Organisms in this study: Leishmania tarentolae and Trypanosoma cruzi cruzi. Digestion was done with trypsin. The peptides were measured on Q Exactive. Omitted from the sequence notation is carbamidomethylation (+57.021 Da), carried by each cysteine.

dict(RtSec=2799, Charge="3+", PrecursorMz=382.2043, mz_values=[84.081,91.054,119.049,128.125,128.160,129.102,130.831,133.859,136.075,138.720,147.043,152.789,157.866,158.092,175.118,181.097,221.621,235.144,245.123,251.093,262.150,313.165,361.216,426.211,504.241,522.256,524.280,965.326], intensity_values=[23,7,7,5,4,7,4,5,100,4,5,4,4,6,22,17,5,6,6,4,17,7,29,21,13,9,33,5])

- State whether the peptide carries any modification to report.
  Nope.

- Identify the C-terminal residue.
  Arginine, R.

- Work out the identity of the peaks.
  175.118: y(1), 262.150: y(2), 361.216: y(3), 524.280: y(4), 522.256: b(4), 158.092: y(1)-NH3, 245.123: y(2)-NH3, 504.241: b(4)-H2O, 84.081: Imm-K-NH3, 136.075: Imm-Y

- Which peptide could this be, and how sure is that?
  KYETVYVSR (confident, 99%)

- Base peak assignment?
  m/z 136.075 is labelled Imm-Y, which refers to the immonium ion of tyrosine.

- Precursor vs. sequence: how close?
  The calculated m/z is 382.2048, so the error is -1.2 ppm.